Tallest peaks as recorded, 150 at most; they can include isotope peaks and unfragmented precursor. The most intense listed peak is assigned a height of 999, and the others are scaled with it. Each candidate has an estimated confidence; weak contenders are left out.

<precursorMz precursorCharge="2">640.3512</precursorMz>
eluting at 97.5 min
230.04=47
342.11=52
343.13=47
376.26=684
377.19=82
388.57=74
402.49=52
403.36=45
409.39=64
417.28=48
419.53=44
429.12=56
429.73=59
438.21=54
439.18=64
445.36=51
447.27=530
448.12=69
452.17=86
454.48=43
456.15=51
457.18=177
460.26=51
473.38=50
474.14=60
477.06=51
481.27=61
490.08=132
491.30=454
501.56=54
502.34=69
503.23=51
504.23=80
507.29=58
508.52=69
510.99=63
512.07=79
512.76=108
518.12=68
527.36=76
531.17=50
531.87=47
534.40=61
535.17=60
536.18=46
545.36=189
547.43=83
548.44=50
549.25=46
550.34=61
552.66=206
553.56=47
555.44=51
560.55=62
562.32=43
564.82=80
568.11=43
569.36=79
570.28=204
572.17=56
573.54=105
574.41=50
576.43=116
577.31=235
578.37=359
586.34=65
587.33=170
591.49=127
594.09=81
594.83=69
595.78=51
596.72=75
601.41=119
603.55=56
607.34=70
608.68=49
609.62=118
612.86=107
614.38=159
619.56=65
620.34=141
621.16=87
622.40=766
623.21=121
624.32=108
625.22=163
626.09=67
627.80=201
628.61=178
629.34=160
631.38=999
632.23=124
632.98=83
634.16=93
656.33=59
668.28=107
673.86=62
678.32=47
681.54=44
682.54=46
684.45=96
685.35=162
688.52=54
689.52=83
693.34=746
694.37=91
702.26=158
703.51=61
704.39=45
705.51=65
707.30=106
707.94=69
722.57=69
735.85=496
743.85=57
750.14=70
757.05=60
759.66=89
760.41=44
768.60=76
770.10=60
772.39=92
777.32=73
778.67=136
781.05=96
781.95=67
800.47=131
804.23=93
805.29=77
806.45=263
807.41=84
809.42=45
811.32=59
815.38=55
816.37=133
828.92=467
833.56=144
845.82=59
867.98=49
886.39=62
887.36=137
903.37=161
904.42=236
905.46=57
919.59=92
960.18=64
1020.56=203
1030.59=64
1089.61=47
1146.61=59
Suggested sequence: QMTLLDMAK[TMT6plex]
Assignment confidence: near certain
Precursor error: -0.0 ppm
Share of listed intensity explained: 34%
Backbone bonds with an ion: 8 of 8
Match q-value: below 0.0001
From protein: Tyrosine-protein kinase BAZ1B (BAZ1B, Q9UIG0)
Residues: 437-445
Species: Homo sapiens
Residues whose order the peaks leave open: none
Identified fragments: 376.26 (y1) | 377.19 (y1 isotope) | 447.27 (y2) | 448.12 (y2 isotope) | 457.18 (b4-NH3) | 474.14 (b4) | 569.36 (b5-H2O) | 570.28 (b5-NH3) | 576.43 (y8^2+) | 578.37 (y3) | 587.33 (b5) | 631.38 (p-H2O^2+) | 685.35 (b6-NH3) | 693.34 (y4) | 694.37 (y4 isotope) | 702.26 (b6) | 806.45 (y5) | 807.41 (y5 isotope) | 815.38 (b7-H2O) | 816.37 (b7-NH3) | 886.39 (b8-H2O) | 887.36 (b8-NH3) | 904.42 (b8) | 905.46 (b8 isotope) | 919.59 (y6) | 1020.56 (y7)

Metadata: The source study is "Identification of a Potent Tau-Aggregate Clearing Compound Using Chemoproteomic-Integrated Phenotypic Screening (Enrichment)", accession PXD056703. Species: Homo sapiens. Live SH-SY5Y cells treated with probe (5 µM) ± competitor (25 µM) 30 min; lysis, CuAAC click to biotin-azide, MeOH/CHCl3 precipitation, reduction/alkylation, streptavidin enrichment, on-bead trypsin digestion, TMT labelling, fractionation; Orbitrap Fusion Lumos. Proteins were subjected to digestion with trypsin. Instrument: Orbitrap Fusion Lumos, CID. MS2 resolution: low (0.5 m/z tolerance).